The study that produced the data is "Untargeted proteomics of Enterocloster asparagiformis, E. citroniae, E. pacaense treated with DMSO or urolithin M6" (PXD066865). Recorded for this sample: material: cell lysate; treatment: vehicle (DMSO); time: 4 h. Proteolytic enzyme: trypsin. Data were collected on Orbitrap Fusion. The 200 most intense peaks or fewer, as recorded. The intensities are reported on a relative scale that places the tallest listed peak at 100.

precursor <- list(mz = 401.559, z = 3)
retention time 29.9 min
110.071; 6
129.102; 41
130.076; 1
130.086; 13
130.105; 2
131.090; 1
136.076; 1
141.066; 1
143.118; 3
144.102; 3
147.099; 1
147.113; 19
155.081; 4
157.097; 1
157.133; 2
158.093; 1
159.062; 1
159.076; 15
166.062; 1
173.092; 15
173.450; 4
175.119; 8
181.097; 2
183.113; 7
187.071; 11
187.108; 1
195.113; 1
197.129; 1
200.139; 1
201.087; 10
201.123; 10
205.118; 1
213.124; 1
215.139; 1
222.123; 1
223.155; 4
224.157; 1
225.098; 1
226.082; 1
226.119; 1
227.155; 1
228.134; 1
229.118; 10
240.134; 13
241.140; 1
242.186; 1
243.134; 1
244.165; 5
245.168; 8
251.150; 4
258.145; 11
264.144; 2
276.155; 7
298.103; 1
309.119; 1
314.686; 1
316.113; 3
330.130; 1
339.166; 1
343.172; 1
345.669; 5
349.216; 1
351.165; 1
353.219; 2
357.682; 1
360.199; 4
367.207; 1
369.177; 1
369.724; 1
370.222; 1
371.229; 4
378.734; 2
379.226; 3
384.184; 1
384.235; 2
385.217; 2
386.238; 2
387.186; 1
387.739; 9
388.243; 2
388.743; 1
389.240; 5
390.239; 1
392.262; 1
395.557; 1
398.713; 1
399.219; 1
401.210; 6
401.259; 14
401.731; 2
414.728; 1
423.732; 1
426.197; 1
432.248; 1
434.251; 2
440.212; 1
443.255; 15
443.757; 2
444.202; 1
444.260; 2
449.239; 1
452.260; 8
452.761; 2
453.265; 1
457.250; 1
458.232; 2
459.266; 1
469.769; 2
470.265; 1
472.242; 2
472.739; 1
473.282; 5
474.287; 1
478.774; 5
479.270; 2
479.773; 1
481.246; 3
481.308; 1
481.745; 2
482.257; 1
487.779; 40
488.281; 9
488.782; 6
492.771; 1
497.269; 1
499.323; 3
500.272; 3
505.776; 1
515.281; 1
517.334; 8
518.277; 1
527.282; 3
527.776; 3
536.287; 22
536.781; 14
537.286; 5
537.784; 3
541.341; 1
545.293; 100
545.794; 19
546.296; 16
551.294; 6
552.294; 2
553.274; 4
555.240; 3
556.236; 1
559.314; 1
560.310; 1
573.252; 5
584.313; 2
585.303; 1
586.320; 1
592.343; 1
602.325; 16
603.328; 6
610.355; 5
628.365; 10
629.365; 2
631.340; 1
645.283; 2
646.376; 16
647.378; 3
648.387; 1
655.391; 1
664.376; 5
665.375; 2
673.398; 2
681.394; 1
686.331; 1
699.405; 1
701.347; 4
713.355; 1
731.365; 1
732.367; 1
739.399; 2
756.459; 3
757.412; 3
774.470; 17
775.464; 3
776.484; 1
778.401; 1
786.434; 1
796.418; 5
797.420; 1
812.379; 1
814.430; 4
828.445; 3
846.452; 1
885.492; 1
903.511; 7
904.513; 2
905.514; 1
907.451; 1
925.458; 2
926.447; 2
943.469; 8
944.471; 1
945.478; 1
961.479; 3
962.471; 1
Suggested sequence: IDAEKEKLEK [99%]
Modifications: none
Elemental formula: C52H91N13O19
Calculated monoisotopic mass: 1201.6554 Da
Share of listed intensity explained: 65%
Bond coverage: 9 of 9
Protein: Valine--tRNA ligase (valS, C0D147)
Protein positions: 854-863
Taxon: [Clostridium] asparagiforme
Measured neutral mass: 1201.655 Da
Ions assigned: y(9) 2+ (545.293), y(1)-H2O (129.102), y(8) 2+ (487.779), y(9)-H2O 2+ (536.287), y(1) (147.113), y(9) 2+ iso1 (545.794), y(6) (774.470), y(5) (646.376), y(9) 2+ iso2 (546.296), y(7)-H2O 2+ (443.255), int AE-CO (173.092), int DA-CO (159.076), y(9)-NH3 2+ (536.781), y(1)-NH3 (130.086), y(2)-H2O (258.145), int DA (187.071), y(5)-H2O (628.365), b(2) (229.118), a(2) (201.123), int AE (201.087), y(8) 2+ iso1 (488.281), y(6) 2+ (387.739), y(7) 2+ (452.260), y(4) (517.334), y(2) (276.155), y(7) (903.511), y(8) 2+ iso2 (488.782), y(3) (389.240), y(8)-H2O 2+ (478.774), b(7)-H2O (796.418), y(9)-NH3 2+ iso1 (537.286), b(7) (814.430), y(3)-H2O (371.229), y(4)-H2O (499.323), y(6)-H2O (756.459), y(9)-NH3 2+ iso2 (537.784), int EKLE (500.272), y(5) iso1 (647.378), int DAE (316.113), y(6)-NH3 2+ (379.226), y(8)-NH3 2+ (479.270), y(7)-H2O 2+ iso1 (443.757), y(6)-H2O 2+ (378.734), y(1)-H2O iso1 (130.105), y(5)-H2O iso1 (629.365), y(7)-H2O 2+ iso2 (444.260), y(6) 2+ iso1 (388.243), y(7) iso1 (904.513), int KEK (386.238), y(7) 2+ iso1 (452.761), int EKE-H2O (369.177), int EKE (387.186), y(5) iso2 (648.387), b(7)-H2O 2+ (398.713), p-H2O 3+ (395.557), y(7) iso2 (905.514), int KL (242.186), int EKEK (515.281), a(7) (786.434), y(8)-NH3 2+ iso1 (479.773), int LE (243.134), int DAE-H2O (298.103), y(7) 2+ iso2 (453.265), y(6) 2+ iso2 (388.743), b(7)-H2O iso1 (797.420), y(5)-H2O 2+ (314.686), b(6) (686.331), int LE-CO (215.139), y(3) iso1 (390.239), y(1)-NH3 iso1 (131.090)